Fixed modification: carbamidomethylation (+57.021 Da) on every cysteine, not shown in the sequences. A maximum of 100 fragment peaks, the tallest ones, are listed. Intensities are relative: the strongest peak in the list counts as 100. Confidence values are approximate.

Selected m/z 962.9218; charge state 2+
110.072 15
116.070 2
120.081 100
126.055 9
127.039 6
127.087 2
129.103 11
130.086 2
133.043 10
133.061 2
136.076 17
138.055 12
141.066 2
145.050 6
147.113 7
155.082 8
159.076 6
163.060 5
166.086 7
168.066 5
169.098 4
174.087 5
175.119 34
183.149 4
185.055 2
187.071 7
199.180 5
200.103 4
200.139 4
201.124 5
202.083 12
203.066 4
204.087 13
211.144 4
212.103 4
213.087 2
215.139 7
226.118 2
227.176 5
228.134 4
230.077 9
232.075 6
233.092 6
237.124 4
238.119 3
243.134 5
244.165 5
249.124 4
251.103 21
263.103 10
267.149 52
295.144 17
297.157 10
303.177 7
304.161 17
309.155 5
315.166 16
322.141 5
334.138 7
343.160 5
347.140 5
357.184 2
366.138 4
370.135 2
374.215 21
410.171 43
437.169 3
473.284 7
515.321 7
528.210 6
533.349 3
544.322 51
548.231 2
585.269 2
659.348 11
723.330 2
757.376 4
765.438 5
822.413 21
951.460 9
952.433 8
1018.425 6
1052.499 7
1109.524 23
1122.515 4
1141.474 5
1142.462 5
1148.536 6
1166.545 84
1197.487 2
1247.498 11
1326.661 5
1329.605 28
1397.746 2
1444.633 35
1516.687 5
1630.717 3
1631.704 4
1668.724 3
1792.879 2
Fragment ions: 175.119 -> y1, 303.177 -> y2, 374.215 -> y3, 473.284 -> y4, 544.322 -> y5, 659.348 -> y6, 822.413 -> y7, 951.460 -> y8, 1052.499 -> y9, 1109.524 -> y10, 1166.545 -> y11, 1329.605 -> y12, 1444.633 -> y13, 295.144 -> b2, 410.171 -> b3, 357.184 -> y3-NH3, 1148.536 -> y11-H2O, 267.149 -> a2, 141.066 -> int. GT-H2O, 159.076 -> int. GT, 187.071 -> int. DA, 200.103 -> int. AQ, 263.103 -> int. FD, 334.138 -> int. FDA, 120.081 -> Imm-F, 136.076 -> Imm-Y
Ranked matches:
  FFDAN(deam)YGGTEYDAVAQR (near certain, 99%)
Modifications: deamidation on N5
Elemental formula: C86H117N21O30
Calculated monoisotopic mass: 1923.8275 Da
Precursor error: +0.8 ppm

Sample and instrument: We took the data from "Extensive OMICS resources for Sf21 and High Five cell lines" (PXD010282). Organisms in this study: Spodoptera frugiperda and Trichoplusia ni. Sample details: strain: Sf21; material: cells; extract: tryptic peptides, high pH reversed-phase prefractionated; method: MaxQuant Andromeda peak list, HCD FTMS. Protease: trypsin. Multiply charged fragments may be listed at their singly charged m/z, since the data were charge-deconvoluted.